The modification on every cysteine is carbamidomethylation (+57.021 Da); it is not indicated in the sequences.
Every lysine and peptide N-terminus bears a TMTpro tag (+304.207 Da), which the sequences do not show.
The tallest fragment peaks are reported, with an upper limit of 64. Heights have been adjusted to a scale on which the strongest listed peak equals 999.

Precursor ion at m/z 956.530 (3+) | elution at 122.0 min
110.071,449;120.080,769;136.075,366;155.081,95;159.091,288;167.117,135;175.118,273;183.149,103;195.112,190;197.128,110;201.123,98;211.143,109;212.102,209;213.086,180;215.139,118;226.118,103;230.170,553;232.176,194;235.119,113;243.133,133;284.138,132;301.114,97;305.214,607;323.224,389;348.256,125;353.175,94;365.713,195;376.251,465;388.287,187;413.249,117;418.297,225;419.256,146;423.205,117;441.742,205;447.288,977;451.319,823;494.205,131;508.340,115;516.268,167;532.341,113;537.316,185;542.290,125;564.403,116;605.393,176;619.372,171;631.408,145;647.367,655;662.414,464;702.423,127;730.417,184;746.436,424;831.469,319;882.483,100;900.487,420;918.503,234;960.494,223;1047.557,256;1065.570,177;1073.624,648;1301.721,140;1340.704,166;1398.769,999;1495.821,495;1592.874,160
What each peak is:
451.319,y1+ +K
508.340,y2+ +G
605.393,y3+ +P
662.414,y4+ +G
1073.624,y9+
537.316,y9++
1301.721,y11+ +PM
1398.769,y12+ +P
1495.821,y13+ +P
1592.874,y14+ +P
376.251,b1+ +A
447.288,b2+ +A
730.417,b4+ +PW
831.469,b5+ +T
918.503,b6+ +S
1065.570,b7+ +F
900.487,b6-H2O+
1047.557,b7-H2O+
348.256,a1+
702.423,a4+
155.081,int(PG)
167.117,int(PP-CO)
183.149,int(LP-CO)
195.112,int(PP)
211.143,int(LP)
212.102,int(GPG)
284.138,int(PW)
423.205,int(PPPM)
120.080,imm F
159.091,imm W
305.214,tag ion
Likeliest peptide: AAPWTSFLPPPPPMPGSGLGPGK
Certainty: very high
Modified residues: only the fixed ones | Intensity explained: 60% | Bond coverage: 15 of 22 | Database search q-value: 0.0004 | Neutral mass: 2866.568 Da | Order taken from the database: P3-W4, L8-P9, P13-M14, P15-L19

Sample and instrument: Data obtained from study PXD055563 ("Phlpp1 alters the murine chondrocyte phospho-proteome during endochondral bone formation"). Organism of origin: Mus musculus. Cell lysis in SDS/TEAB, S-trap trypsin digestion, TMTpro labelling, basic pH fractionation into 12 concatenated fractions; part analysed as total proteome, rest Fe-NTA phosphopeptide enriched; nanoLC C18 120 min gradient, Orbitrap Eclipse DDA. Experimental condition: material: chondrocytes; extract: total protein (unenriched); fraction: 01. Protein digestion was performed with trypsin.